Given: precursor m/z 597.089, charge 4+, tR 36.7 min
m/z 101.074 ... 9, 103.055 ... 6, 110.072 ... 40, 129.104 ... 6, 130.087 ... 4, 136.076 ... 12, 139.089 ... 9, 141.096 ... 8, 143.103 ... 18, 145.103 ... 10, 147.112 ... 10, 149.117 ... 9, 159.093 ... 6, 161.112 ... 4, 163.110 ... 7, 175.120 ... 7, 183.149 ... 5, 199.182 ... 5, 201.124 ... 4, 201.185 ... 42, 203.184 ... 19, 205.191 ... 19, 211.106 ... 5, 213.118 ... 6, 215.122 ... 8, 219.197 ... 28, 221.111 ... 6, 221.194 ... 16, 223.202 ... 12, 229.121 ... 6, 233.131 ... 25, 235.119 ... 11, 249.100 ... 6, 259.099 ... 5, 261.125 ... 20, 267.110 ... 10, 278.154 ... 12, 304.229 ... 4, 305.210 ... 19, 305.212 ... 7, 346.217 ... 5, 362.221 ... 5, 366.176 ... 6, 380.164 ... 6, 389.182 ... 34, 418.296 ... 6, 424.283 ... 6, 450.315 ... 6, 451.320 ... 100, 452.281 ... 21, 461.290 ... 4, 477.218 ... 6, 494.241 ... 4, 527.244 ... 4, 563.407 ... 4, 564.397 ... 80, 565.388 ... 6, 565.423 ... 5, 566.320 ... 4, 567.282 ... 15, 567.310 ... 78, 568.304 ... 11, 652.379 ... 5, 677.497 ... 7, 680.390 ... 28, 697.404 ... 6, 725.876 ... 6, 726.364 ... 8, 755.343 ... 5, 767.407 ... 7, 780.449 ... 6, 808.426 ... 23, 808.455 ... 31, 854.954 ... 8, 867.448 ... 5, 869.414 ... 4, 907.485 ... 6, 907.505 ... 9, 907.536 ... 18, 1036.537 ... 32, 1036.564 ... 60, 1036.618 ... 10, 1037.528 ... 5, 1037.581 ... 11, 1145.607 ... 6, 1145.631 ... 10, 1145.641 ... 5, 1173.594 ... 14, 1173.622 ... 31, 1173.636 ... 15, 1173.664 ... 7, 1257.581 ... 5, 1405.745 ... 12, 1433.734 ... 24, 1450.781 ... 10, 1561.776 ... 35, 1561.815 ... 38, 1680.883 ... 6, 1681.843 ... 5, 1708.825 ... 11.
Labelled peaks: 451.320 is y1; 564.397 is y2; 677.497 is y3; 452.281 is b1; 567.310 is b2; 680.390 is b3; 808.455 is b4; 907.505 is b5; 1036.564 is b6; 1173.622 is b7; 1433.734 is b9; 1561.776 is b10; 780.449 is y10-H2O^2; 424.283 is a1; 1145.631 is a7; 1405.745 is a9; 233.131 is internal PY-CO; 235.119 is internal HP; 249.100 is internal EH-H2O; 261.125 is internal PY; 267.110 is internal EH; 366.176 is internal VEH; 389.182 is internal PYQ; 110.072 is immonium H; 136.076 is immonium Y; 305.212 is cleaved tag
Proposed peptide: [iTRAQ8plex]-FDLQVEHPYQFLLK[iTRAQ8plex]
Est. probability: 99%
Monoisotopic mass: 2384.3354 Da; Share of listed intensity explained: 50%; Protein's organism: Felis catus; Measured neutral mass: 2384.327 Da; Stretches of unproven order: P8-Y9

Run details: Species sampled: Felis catus. Sample details: time: 7 days post-infection. Proteins were cut into peptides with trypsin. Tandem mass spectra were obtained on TripleTOF 5600.